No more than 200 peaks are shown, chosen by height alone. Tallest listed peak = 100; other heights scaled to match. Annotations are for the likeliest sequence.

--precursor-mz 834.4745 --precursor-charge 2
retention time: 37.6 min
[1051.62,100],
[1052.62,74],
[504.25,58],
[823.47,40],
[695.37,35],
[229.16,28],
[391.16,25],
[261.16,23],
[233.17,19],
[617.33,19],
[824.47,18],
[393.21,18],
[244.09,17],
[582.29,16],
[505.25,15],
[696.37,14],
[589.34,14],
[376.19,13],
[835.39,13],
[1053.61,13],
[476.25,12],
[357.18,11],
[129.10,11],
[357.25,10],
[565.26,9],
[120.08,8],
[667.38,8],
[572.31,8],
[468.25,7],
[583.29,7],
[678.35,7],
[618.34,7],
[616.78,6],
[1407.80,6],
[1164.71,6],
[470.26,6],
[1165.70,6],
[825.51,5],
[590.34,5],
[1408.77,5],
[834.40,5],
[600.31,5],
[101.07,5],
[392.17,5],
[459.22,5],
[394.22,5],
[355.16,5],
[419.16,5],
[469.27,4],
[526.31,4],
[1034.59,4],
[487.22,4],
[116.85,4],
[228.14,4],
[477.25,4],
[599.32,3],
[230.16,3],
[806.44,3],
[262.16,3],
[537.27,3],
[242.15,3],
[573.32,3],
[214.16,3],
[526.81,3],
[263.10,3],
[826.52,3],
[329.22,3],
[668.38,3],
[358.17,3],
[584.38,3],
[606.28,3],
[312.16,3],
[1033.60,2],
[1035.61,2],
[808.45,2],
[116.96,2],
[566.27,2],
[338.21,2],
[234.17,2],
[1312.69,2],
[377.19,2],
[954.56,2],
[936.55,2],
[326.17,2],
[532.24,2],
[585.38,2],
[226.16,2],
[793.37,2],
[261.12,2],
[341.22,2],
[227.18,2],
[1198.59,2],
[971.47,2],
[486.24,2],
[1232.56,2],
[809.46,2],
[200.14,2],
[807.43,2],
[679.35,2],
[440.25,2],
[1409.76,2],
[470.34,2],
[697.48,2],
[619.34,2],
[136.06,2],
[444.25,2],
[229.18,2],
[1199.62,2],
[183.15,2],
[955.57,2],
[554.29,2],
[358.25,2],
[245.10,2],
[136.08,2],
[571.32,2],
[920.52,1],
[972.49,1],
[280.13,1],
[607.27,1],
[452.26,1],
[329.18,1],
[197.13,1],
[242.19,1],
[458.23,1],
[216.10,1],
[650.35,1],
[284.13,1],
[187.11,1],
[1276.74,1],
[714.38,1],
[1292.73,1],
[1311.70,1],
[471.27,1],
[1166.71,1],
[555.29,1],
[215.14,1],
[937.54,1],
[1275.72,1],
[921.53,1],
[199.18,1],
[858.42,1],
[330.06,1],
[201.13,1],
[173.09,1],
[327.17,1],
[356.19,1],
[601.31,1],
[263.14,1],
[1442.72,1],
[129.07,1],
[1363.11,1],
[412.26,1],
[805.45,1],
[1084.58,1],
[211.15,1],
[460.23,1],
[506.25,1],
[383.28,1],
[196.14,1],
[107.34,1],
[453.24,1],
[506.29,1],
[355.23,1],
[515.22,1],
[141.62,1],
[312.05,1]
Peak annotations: 229.16 = y(2) | 357.25 = y(3) | 470.34 = y(4) | 584.38 = y(5) | 954.56 = y(9) | 1051.62 = y(10) | 526.31 = y(10)++ | 1164.71 = y(11) | 1407.80 = y(13) | 261.16 = b(2) | 376.19 = b(3) | 504.25 = b(4) | 617.33 = b(5) | 714.38 = b(6) | 1084.58 = b(10) | 1311.70 = b(12) | 936.55 = y(9)-H2O | 469.27 = y(9)-NH3++ | 1033.60 = y(10)-H2O | 1034.59 = y(10)-NH3 | 1275.72 = y(12)-NH3 | 358.17 = b(3)-H2O | 486.24 = b(4)-H2O | 487.22 = b(4)-NH3 | 599.32 = b(5)-H2O | 600.31 = b(5)-NH3 | 233.17 = a(2) | 476.25 = a(4) | 589.34 = a(5) | 129.07 = GA internal | 200.14 = LN-CO internal | 214.16 = QI-CO internal | 216.10 = DQ-CO internal | 226.16 = KP internal | 228.14 = LN internal | 242.15 = QI internal | 242.19 = IK internal | 244.09 = DQ internal | 263.10 = FD internal | 284.13 = PEG internal | 341.22 = LNI internal | 355.16 = PEGA internal | 357.18 = DQI internal | 391.16 = FDQ internal | 412.26 = ALNI internal | 468.25 = QIPE internal | 582.29 = PEGALN internal | 101.07 = immonium Q | 120.08 = immonium F | 230.16 = y(2) isotope | 234.17 = a(2) isotope | 245.10 = DQ internal isotope | 262.16 = b(2) isotope | 358.25 = y(3) isotope | 377.19 = b(3) isotope | 392.17 = FDQ internal isotope | 477.25 = a(4) isotope | 505.25 = b(4) isotope | 506.25 = b(4) 2nd isotope | 526.81 = y(10)++ isotope | 585.38 = y(5) isotope | 590.34 = a(5) isotope | 601.31 = b(5)-NH3 isotope | 618.34 = b(5) isotope | 619.34 = b(5) 2nd isotope | 937.54 = y(9)-H2O isotope | 955.57 = y(9) isotope | 1052.62 = y(10) isotope | 1165.70 = y(11) isotope | 1166.71 = y(11) 2nd isotope | 1276.74 = y(12)-NH3 isotope
Ranked matches:
#1 IFDQIPEGALNIKPI | 0.99
Precursor error: +3.0 ppm
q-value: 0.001
Source protein: sulfate adenylyltransferase (SAMN02745219_03055, A0A1M6L4S9)
Position in protein: 316-330
Neutral mass: 1666.934 Da
Order not fixed by the main ion series: I1-F2, E7-L10, P14-I15

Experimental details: Conditions of this sample: organism: Desulfofundulus kuznetsovii; strain: TPOSR; material: cells; genotype: wild type; treatment: electron donor: lactate (control); dose: 20 mM; time: mid-exponential phase; setting: 55 °C. Proteolytic enzyme: trypsin. MS2 spectra: HCD, acquired on Orbitrap Exploris 480.